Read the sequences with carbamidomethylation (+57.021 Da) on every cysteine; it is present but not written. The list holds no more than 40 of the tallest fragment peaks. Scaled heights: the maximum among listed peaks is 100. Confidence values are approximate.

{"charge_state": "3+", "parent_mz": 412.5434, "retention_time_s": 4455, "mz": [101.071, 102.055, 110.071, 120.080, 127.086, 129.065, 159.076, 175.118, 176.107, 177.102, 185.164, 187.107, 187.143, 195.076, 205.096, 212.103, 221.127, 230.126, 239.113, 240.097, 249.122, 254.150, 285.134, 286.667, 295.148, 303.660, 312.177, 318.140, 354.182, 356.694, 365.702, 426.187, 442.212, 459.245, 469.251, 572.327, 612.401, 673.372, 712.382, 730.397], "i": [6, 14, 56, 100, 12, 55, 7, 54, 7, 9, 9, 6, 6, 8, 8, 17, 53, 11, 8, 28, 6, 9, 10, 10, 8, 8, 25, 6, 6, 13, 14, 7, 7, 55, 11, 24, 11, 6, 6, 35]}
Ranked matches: {"EQTFGTLFHR": 0.99}
Mods: none; Chemical formula: C56H82N16O16; Precursor mass error: -0.9 ppm; Share of listed intensity explained: 74%; Bonds covered: 6 of 9; Source protein: 1,3-beta-glucan synthase (DASC09_014040, A0AAV5QI67); Position in protein: 1184-1193; Order taken from the database: E1-F4
Matched peaks: 101.071 -> imm(Q), 102.055 -> a1, 110.071 -> imm(H), 120.080 -> imm(F), 159.076 -> GT internal, 175.118 -> y1, 177.102 -> FG-CO internal, 205.096 -> FG internal, 221.127 -> TF-CO internal, 230.126 -> y3++, 240.097 -> b2-H2O, 249.122 -> TF internal, 285.134 -> FH internal, 286.667 -> y4++, 295.148 -> y2-NH3, 312.177 -> y2, 356.694 -> y6-H2O++, 365.702 -> y6++, 459.245 -> y3, 572.327 -> y4, 673.372 -> y5, 712.382 -> y6-H2O, 730.397 -> y6

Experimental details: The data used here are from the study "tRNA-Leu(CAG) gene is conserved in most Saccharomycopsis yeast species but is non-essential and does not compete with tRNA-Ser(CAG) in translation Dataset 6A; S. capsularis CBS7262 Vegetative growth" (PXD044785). Sample from Saccharomycopsis capsularis. The study asks whether the conserved tRNA-Leu(CAG) gene in Saccharomycopsis yeasts causes CUG codons to be translated as leucine, particularly during sporulation. This dataset profiles the proteome of vegetatively grown S. capsularis CBS7262. One sample was analysed as a fractionated digest and as a whole cell lysate, to check CUG codon translation by mass spectrometry. Experimental condition: strain: CBS7262; material: cells; time: vegetative growth, 3 days; medium: YPD agar. Digestion of the proteins employed trypsin. Instrument: Q Exactive (fragmentation by HCD).